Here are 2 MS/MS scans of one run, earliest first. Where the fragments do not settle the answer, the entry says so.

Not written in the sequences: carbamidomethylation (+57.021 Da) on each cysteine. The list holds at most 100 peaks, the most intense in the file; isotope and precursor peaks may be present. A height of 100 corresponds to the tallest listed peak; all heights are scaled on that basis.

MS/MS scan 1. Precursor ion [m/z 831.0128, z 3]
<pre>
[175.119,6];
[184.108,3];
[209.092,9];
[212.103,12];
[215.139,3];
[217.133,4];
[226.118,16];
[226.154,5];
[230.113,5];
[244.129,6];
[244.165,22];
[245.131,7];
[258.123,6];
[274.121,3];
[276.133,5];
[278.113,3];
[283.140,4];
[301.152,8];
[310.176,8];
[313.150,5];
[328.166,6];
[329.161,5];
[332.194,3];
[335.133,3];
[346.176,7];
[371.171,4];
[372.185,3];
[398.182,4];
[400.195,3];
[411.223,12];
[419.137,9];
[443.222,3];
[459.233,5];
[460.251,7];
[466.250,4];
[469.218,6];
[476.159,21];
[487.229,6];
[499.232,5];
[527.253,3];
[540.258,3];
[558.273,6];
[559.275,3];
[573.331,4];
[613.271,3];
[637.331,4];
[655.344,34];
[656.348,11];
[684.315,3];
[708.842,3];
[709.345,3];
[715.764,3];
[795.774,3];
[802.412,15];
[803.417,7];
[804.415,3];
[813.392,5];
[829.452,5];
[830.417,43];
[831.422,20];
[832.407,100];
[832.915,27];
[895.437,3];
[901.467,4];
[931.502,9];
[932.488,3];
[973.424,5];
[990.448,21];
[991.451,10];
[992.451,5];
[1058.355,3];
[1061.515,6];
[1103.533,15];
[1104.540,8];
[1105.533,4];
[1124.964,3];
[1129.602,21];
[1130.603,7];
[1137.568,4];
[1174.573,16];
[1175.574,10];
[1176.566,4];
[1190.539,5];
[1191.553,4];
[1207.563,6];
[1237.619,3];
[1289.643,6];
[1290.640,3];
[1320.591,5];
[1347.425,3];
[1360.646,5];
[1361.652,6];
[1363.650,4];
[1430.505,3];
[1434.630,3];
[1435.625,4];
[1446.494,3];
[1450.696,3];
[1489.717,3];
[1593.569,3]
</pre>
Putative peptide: DKSSEES[Formyl]HEDEECVFPFTYK 0.45 or DKSS[Formyl]EESHEDEECVFPFTYK 0.35
These differ only in where the modification sits.
Observed mass: 2490.017 Da
Explained peaks for the first candidate: y2 at 310.176 | y3 at 411.223 | y5 at 655.344 | y6 at 802.412 | y7 at 901.467 | y8 at 1061.515 | y9 at 1190.539 | y11 at 1434.630 | b2 at 244.129 | b5²⁺ at 274.121 | b12 at 1430.505 | b12²⁺ at 715.764 | b13²⁺ at 795.774 | y5-H2O at 637.331 | b2-H2O at 226.118 | b3-H2O at 313.150 | internal PFT-H2O at 328.166 | internal PFT at 346.176 | y5 13C at 656.348 | y6 13C at 803.417 | y6 13C2 at 804.415 | y9 13C at 1191.553 | y11 13C at 1435.625

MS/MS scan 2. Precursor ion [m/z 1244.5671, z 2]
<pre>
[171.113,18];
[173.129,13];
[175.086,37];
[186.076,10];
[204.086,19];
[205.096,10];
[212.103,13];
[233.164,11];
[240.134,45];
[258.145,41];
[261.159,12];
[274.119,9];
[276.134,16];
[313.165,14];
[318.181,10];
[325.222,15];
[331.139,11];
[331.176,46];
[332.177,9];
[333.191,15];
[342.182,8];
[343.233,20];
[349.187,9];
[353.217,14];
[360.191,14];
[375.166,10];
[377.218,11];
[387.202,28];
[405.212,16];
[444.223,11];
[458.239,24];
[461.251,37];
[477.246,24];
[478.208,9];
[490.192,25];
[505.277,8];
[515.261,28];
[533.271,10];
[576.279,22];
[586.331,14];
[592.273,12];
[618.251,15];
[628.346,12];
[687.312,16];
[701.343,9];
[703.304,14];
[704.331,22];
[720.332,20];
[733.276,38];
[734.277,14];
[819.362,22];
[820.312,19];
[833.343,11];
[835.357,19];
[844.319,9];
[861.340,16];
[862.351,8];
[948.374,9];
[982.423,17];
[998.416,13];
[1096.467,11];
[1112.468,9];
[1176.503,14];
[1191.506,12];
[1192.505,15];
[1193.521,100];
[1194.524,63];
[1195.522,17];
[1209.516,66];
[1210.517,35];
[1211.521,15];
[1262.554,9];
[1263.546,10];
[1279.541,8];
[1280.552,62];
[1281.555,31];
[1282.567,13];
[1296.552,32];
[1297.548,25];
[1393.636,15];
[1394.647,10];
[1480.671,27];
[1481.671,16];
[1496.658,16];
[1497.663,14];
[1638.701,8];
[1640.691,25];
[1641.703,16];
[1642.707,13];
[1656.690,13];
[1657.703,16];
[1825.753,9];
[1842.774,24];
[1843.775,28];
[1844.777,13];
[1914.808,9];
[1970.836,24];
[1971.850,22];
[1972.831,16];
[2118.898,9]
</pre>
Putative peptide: IGSIFGAW[Oxidation]CSLSPNYDQDGAWK 0.75
Observed mass: 2487.120 Da
Explained peaks: y2 at 333.191 | y4 at 461.251 | y5 at 576.279 | y6 at 704.331 | y7 at 819.362 | y8 at 982.423 | y9 at 1096.467 | y10 at 1193.521 | y11 at 1280.552 | y12 at 1393.636 | y13 at 1480.671 | y14 at 1640.691 | y15 at 1842.774 | y17 at 1970.836 | b2 at 171.113 | b3 at 258.145 | y3-NH3 at 387.202 | y4-NH3 at 444.223 | y6-NH3 at 687.312 | y10-NH3 at 1176.503 | y11-H2O at 1262.554 | y15-NH3 at 1825.753 | b3-H2O at 240.134 | b4-H2O at 353.217 | b7-H2O at 628.346 | internal FG at 205.096 | internal PN at 212.103 | internal IF-CO at 233.164 | internal IF at 261.159 | internal AW[Oxidation] at 274.119 | internal FGA at 276.134 | internal IFG at 318.181 | internal GAW[Oxidation] at 331.139 | internal PNY at 375.166 | internal GSIF at 405.212 | internal FGAW[Oxidation] at 478.208 | internal PNYD at 490.192 | internal PNYDQ at 618.251 | internal PNYDQD at 733.276 | internal PNYDQD 13C at 734.277 | y10 13C at 1194.524 | y10 13C2 at 1195.522 | y11 13C at 1281.555 | y11 13C2 at 1282.567 | y12 13C at 1394.647 | y13 13C at 1481.671 | y14 13C at 1641.703 | y14 13C2 at 1642.707 | y15 13C at 1843.775 | y15 13C2 at 1844.777 | y17 13C at 1971.850

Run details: This one is from Ovis aries. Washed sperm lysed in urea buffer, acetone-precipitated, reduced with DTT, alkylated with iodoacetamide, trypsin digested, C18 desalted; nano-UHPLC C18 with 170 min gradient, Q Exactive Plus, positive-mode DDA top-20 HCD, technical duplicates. Recorded for this sample: strain: hair sheep. The digestion used trypsin. The experiment used Q Exactive Plus as its mass spectrometer.